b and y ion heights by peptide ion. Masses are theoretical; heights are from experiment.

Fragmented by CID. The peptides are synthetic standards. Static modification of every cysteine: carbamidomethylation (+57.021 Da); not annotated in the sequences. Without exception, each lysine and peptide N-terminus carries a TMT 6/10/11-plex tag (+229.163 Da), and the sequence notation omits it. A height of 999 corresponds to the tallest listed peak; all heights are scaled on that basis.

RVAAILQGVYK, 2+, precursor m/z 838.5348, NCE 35
1300.794 [490] <b10>;
1290.798 [500] <y10>;
1191.730 [290] <y9>;
1137.731 [460] <b9>;
1120.693 [350] <y8>;
1049.656 [250] <y7>;
1038.662 [190] <b8>;
981.641 [410] <b7>;
936.572 [619] <y6>;
853.582 [200] <b6>;
823.488 [220] <y5>;
740.498 [350] <b5>;
695.429 [679] <y4>;
650.901 [60] <b10²⁺>;
638.407 [180] <y3>;
627.414 [150] <b4>;
569.369 [160] <b9²⁺>;
560.850 [10] <y8²⁺>;
556.377 [110] <b3>;
539.339 [999] <y2>;
519.835 [120] <b8²⁺>;
491.324 [20] <b7²⁺>;
485.340 [50] <b2>;
468.789 [60] <y6²⁺>;
427.295 [20] <b6²⁺>;
386.271 [220] <b1>;
376.276 [500] <y1>

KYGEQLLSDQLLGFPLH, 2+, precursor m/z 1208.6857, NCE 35
1904.089 [120] <b13>;
1847.068 [300] <b12>;
1829.943 [80] <y16>;
1733.984 [180] <b11>;
1666.880 [30] <y15>;
1620.900 [110] <b10>;
1492.841 [699] <b9>;
1480.816 [10] <y13>;
1377.814 [60] <b8>;
1352.757 [20] <y12>;
1290.782 [240] <b7>;
1239.673 [60] <y11>;
1177.698 [270] <b6>;
1131.151 [519] <b16²⁺>;
1126.589 [110] <y10>;
1074.609 [160] <b15²⁺>;
1064.614 [130] <b5>;
1039.557 [50] <y9>;
1026.083 [999] <b14²⁺>;
952.548 [669] <b13²⁺>;
936.555 [160] <b4>;
924.530 [579] <y8>;
915.475 [90] <y16²⁺>;
867.496 [609] <b11²⁺>;
810.953 [609] <b10²⁺>;
807.513 [30] <b3>;
796.472 [80] <y7>;
750.491 [40] <b2>;
746.924 [529] <b9²⁺>;
689.411 [40] <b8²⁺>;
683.388 [100] <y6>;
587.428 [110] <b1>;
570.303 [140] <y5>;
513.282 [70] <y4>;
366.214 [190] <y3>

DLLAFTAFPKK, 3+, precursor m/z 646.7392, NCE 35
1296.808 [20] <y7>;
1149.740 [40] <y6>;
1108.624 [150] <b8>;
1048.692 [50] <y5>;
977.655 [130] <y4>;
961.556 [200] <b7>;
890.518 [999] <b6>;
830.586 [749] <y3>;
797.510 [270] <y10²⁺>;
789.471 [220] <b5>;
781.971 [100] <b10²⁺>;
740.968 [190] <y9²⁺>;
733.534 [70] <y2>;
684.426 [360] <y8²⁺>;
648.908 [10] <y7²⁺>;
575.373 [240] <y6²⁺>;
571.365 [639] <b3>;
524.850 [280] <y5²⁺>;
489.331 [559] <y4²⁺>;
458.281 [290] <b2>;
415.797 [599] <y3²⁺>;
376.276 [110] <y1>;
367.270 [30] <y2²⁺>;
345.197 [240] <b1>

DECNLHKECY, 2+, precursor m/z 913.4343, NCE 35
1484.757 [10] <b8>;
1481.672 [270] <y9>;
1355.714 [20] <b7>;
1352.629 [250] <y8>;
1192.598 [180] <y7>;
1078.555 [260] <y6>;
998.456 [529] <b6>;
965.471 [849] <y5>;
861.397 [689] <b5>;
828.412 [919] <y4>;
822.897 [320] <b9²⁺>;
748.313 [539] <b4>;
742.882 [999] <b8²⁺>;
741.339 [170] <y9²⁺>;
678.361 [929] <b7²⁺>;
676.818 [30] <y8²⁺>;
634.270 [130] <b3>;
596.803 [10] <y7²⁺>;
539.781 [20] <y6²⁺>;
499.732 [10] <b6²⁺>;
483.239 [10] <y5²⁺>;
474.240 [240] <b2>;
345.197 [330] <b1>;
342.112 [10] <y2>

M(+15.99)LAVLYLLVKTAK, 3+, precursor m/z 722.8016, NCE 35
1261.779 [33] <b9>;
1230.855 [33] <y7>;
1162.711 [33] <b8>;
1117.771 [98] <y6>;
1049.627 [82] <b7>;
1004.687 [753] <y5>;
936.543 [262] <b6>;
905.618 [328] <y4>;
896.065 [377] <b12²⁺>;
895.600 [328] <y12²⁺>;
860.546 [164] <b11²⁺>;
839.058 [279] <y11²⁺>;
810.022 [557] <b10²⁺>;
803.539 [246] <y10²⁺>;
773.479 [197] <b5>;
754.005 [213] <y9²⁺>;
697.463 [295] <y8²⁺>;
660.395 [393] <b4>;
615.931 [279] <y7²⁺>;
561.327 [999] <b3>;
559.389 [180] <y6²⁺>;
548.361 [475] <y3>;
502.847 [377] <y5²⁺>;
490.290 [180] <b2>;
453.313 [311] <y4²⁺>;
447.313 [328] <y2>;
377.206 [213] <b1>;
376.276 [590] <y1>

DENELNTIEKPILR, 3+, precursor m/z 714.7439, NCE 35
1554.942 [21] <y11>;
1312.815 [52] <y9>;
1287.627 [146] <b9>;
1198.772 [166] <y8>;
1158.584 [21] <b8>;
1097.724 [125] <y7>;
1045.500 [52] <b7>;
984.640 [999] <y6>;
944.452 [135] <b6>;
928.014 [406] <b12²⁺>;
899.517 [624] <y13²⁺>;
871.472 [62] <b11²⁺>;
855.598 [281] <y5>;
834.996 [270] <y12²⁺>;
830.409 [270] <b5>;
822.946 [593] <b10²⁺>;
777.974 [312] <y11²⁺>;
717.325 [83] <b4>;
656.911 [104] <y9²⁺>;
599.890 [749] <y8²⁺>;
588.283 [135] <b3>;
549.366 [52] <y7²⁺>;
498.340 [343] <y4>;
492.824 [94] <y6²⁺>;
474.240 [166] <b2>;
428.303 [780] <y5²⁺>;
401.287 [21] <y3>;
345.197 [323] <b1>;
288.203 [166] <y2>;
249.674 [10] <y4²⁺>

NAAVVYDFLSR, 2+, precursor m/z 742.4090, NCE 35
1309.699 [40] <b10>;
1222.667 [50] <b9>;
1140.605 [140] <y10>;
1109.583 [100] <b8>;
1069.568 [190] <y9>;
998.531 [140] <y8>;
962.514 [899] <b7>;
899.462 [190] <y7>;
847.488 [80] <b6>;
800.394 [100] <y6>;
684.424 [300] <b5>;
637.330 [40] <y5>;
585.356 [340] <b4>;
522.303 [999] <y4>;
486.287 [260] <b3>;
415.250 [160] <b2>;
344.213 [160] <b1>;
262.151 [10] <y2>

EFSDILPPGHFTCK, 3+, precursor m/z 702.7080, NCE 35
1185.635 [20] <b9>;
1172.608 [40] <y8>;
1075.556 [80] <y7>;
1031.561 [10] <b7>;
978.503 [30] <y6>;
934.508 [450] <b6>;
921.481 [30] <y5>;
874.456 [30] <y13²⁺>;
865.924 [20] <b13²⁺>;
821.424 [160] <b5>;
800.921 [20] <y12²⁺>;
785.909 [60] <b12²⁺>;
784.422 [110] <y4>;
757.405 [10] <y11²⁺>;
735.385 [30] <b11²⁺>;
708.340 [90] <b4>;
661.851 [70] <b10²⁺>;
643.350 [40] <y9²⁺>;
637.354 [130] <y3>;
593.313 [20] <b3>;
586.808 [999] <y8²⁺>;
538.281 [60] <y7²⁺>;
536.306 [50] <y2>;
506.281 [10] <b2>;
489.755 [20] <y6²⁺>;
461.244 [30] <y5²⁺>;
376.276 [70] <y1>;
359.213 [20] <b1>

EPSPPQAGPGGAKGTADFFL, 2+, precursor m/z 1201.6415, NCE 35
1947.017 [30] <y18>;
1862.017 [20] <b16>;
1859.985 [270] <y17>;
1762.932 [90] <y16>;
1689.932 [20] <b14>;
1665.880 [30] <y15>;
1632.911 [40] <b13>;
1537.821 [150] <y14>;
1466.784 [330] <y13>;
1409.763 [170] <y12>;
1312.710 [40] <y11>;
1275.653 [60] <b12>;
1255.688 [70] <y10>;
1147.594 [270] <b10>;
1136.094 [430] <b19²⁺>;
1127.630 [110] <y8>;
1090.573 [20] <b9>;
1062.560 [340] <b18²⁺>;
1022.539 [509] <y19²⁺>;
993.520 [140] <b8>;
989.026 [999] <b17²⁺>;
974.012 [40] <y18²⁺>;
936.499 [210] <b7>;
931.512 [140] <b16²⁺>;
930.496 [849] <y17²⁺>;
895.994 [100] <b15²⁺>;
881.970 [50] <y16²⁺>;
865.462 [150] <b6>;
845.470 [20] <b14²⁺>;
833.444 [10] <y15²⁺>;
816.959 [110] <b13²⁺>;
769.414 [20] <y14²⁺>;
737.403 [10] <b5>;
733.896 [10] <y13²⁺>;
640.350 [10] <b4>;
612.303 [20] <y5>;
543.298 [140] <b3>;
456.266 [30] <b2>;
359.213 [100] <b1>

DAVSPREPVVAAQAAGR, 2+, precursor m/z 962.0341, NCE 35
1748.949 [30] <b16>;
1578.871 [10] <y16>;
1421.795 [10] <b12>;
1321.734 [30] <y13>;
1279.721 [20] <b10>;
1068.580 [40] <y11>;
984.531 [40] <b7>;
939.537 [809] <y10>;
874.978 [70] <b16²⁺>;
855.489 [70] <b6>;
846.468 [60] <b15²⁺>;
842.484 [30] <y9>;
810.949 [70] <b14²⁺>;
789.939 [999] <y16²⁺>;
775.430 [70] <b13²⁺>;
754.421 [20] <y15²⁺>;
743.416 [20] <y8>;
711.401 [20] <b12²⁺>;
704.886 [60] <y14²⁺>;
675.883 [10] <b11²⁺>;
661.370 [40] <y13²⁺>;
644.347 [30] <y7>;
640.364 [30] <b10²⁺>;
612.844 [20] <y12²⁺>;
602.335 [30] <b4>;
573.310 [20] <y6>;
515.303 [50] <b3>;
416.234 [20] <b2>;
345.197 [20] <b1>